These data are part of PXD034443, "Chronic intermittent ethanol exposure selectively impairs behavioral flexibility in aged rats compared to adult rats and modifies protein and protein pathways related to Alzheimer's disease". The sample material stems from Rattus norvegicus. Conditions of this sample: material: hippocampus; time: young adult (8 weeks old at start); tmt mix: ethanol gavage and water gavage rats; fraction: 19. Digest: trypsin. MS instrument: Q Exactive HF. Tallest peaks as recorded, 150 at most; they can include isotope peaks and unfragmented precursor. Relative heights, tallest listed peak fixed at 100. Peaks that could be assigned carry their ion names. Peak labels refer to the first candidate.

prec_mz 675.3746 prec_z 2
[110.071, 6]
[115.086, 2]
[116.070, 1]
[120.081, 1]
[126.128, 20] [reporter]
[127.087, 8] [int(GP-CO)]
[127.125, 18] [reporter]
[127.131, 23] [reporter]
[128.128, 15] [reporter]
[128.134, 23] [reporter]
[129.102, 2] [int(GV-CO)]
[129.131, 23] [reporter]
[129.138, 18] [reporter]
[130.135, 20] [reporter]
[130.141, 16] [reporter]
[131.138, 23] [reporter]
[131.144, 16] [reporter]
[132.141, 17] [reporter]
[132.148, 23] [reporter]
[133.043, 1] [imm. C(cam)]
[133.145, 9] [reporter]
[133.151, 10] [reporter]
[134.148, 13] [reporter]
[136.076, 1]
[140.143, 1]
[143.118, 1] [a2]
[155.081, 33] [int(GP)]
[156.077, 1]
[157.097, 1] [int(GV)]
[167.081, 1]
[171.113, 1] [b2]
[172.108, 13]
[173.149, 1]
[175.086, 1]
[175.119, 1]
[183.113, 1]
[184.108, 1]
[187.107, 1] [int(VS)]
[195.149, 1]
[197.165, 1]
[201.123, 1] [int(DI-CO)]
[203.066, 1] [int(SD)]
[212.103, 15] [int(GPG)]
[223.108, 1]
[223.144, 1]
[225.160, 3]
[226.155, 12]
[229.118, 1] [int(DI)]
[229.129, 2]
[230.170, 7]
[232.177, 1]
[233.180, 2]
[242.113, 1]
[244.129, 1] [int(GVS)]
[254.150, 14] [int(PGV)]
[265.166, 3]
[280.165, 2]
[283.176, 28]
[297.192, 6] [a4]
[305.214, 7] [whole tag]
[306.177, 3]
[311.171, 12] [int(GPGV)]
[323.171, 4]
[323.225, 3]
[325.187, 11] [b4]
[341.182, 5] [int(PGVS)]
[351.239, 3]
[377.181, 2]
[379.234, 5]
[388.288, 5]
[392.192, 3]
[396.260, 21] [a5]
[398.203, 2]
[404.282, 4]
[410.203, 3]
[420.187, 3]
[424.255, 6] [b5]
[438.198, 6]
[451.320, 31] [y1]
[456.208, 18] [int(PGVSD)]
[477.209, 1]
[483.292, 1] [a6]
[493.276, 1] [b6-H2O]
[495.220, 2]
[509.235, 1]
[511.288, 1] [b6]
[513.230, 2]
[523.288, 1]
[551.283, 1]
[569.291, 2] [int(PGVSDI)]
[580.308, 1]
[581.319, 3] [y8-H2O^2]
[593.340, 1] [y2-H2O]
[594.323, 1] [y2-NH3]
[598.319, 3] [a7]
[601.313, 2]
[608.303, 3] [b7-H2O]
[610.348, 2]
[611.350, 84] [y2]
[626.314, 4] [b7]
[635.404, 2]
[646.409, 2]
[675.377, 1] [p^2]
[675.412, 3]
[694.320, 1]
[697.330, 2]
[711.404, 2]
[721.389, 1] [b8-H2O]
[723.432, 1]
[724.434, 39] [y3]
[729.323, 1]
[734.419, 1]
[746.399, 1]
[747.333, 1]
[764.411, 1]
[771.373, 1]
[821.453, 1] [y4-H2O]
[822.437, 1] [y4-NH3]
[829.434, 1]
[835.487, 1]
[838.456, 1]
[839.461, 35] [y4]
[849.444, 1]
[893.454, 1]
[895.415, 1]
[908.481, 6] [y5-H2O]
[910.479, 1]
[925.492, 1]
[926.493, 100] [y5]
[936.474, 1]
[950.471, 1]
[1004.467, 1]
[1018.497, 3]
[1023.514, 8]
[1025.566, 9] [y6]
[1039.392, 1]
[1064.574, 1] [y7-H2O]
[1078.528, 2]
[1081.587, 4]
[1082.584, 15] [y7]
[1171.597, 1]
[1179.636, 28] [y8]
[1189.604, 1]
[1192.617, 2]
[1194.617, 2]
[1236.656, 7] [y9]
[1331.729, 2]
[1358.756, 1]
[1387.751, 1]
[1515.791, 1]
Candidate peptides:
#1 LGPGVSDIC(cam)K(tmtpro), probability 0.99
Elemental formula: C52[13C]7H101N13[15N]2O18S | Monoisotopic mass: 1348.7345 Da | Intensity explained: 80% | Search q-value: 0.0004